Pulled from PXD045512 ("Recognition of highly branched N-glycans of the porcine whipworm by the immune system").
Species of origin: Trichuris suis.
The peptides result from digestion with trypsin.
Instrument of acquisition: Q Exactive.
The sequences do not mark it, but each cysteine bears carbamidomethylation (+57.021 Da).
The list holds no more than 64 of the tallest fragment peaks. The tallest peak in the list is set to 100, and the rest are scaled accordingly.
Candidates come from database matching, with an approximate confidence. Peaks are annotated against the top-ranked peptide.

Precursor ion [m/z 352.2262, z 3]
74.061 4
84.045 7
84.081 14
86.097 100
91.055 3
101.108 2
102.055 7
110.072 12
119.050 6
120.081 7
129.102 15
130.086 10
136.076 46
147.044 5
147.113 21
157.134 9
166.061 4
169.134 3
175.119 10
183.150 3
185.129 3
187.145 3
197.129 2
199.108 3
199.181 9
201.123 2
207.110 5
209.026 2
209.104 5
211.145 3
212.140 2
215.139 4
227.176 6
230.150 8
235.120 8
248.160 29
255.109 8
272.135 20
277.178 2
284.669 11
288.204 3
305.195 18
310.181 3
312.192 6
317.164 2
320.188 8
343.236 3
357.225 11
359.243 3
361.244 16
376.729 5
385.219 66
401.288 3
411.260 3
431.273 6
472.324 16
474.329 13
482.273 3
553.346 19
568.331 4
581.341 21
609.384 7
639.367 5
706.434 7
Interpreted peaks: 147.113 y1 +K | 74.061 y1++ | 248.160 y2 +T | 361.244 y3 +L | 474.329 y4 +I | 272.135 b2 +DR | 385.219 b3 +L | 482.273 b4 +P | 581.341 b5 +V | 129.102 y1-H2O | 130.086 y1-NH3 | 230.150 y2-H2O | 343.236 y3-H2O | 255.109 b2-NH3 | 357.225 a3 | 553.346 a5 | 169.134 int. PV-CO | 183.150 int. LP-CO | 187.145 int. LT-CO | 197.129 int. PV | 199.181 int. IL-CO | 211.145 int. LP | 215.139 int. LT | 227.176 int. IL | 84.081 imm. K-NH3 | 86.097 imm. L/I | 101.108 imm. K
Leading candidate: DRLPVILTK
Estimated confidence: 99%
Theoretical neutral mass: 1053.6546 Da; Precursor mass error: +2.0 ppm; Order not fixed by the main ion series: D1-R2